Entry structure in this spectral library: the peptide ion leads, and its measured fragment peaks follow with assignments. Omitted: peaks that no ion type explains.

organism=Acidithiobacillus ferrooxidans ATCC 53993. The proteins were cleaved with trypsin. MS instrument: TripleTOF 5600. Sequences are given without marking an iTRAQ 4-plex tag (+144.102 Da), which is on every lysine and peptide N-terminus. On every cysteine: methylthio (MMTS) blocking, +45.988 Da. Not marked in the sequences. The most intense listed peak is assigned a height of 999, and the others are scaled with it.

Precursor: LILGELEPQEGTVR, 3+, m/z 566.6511
258.198,693 [b1]
371.277,688 [b2]
484.354,345 [b3]
541.386,505 [b4]
561.300,808 [y5]
670.422,673 [b5]
672.339,370 [y6-NH3]
689.349,703 [y6]
786.406,999 [y7]
Confidence: 99%

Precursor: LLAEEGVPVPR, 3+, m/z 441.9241
175.119,143 [y1]
197.130,49 [int. VP]
230.199,139 [a1]
254.161,24 [y2-H2O]
255.147,346 [y2-NH3]
258.194,228 [b1]
272.170,359 [y2]
343.287,29 [a2]
354.212,25 [y3-NH3]
414.313,54 [a3]
451.274,39 [y4-NH3]
468.286,999 [y4]
543.357,77 [a4]
571.355,301 [b4]
624.372,36 [y6]
700.388,35 [b5]
757.423,168 [b6]
Confidence: 99%

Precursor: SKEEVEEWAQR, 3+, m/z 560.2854
145.111,637 [cleaved tag]
374.218,491 [y3]
633.384,677 [b3]
689.339,999 [y5]
734.437,557 [a4]
762.416,752 [b4]
800.378,319 [y6-H2O]
818.377,889 [y6]
917.455,450 [y7]
Confidence: 99%

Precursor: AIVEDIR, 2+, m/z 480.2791
145.111,197 [cleaved tag]
175.120,283 [y1]
288.207,999 [y2]
329.233,272 [b2]
344.144,96 [int. VED]
403.233,87 [y3]
428.298,102 [b3]
631.333,150 [y5]
672.363,386 [b5]
744.421,170 [y6]
Confidence: 99%

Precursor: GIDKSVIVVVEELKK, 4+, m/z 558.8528
202.130,145 [b1]
287.220,160 [a2]
291.216,587 [y1]
315.216,129 [b2]
395.236,376 [b5 2+]
501.310,408 [b7 2+]
563.405,413 [y2]
676.493,138 [y3]
702.436,239 [b4]
771.450,278 [b5-H2O]
787.509,140 [y4-H2O]
805.532,296 [y4]
870.523,274 [b6-H2O]
888.531,999 [b6]
934.571,391 [y5]
973.620,176 [a7]
1001.612,162 [b7]
1033.641,185 [y6]
1100.679,273 [b8]
1115.665,446 [y7-NH3]
1132.713,161 [y7]
Confidence: 99%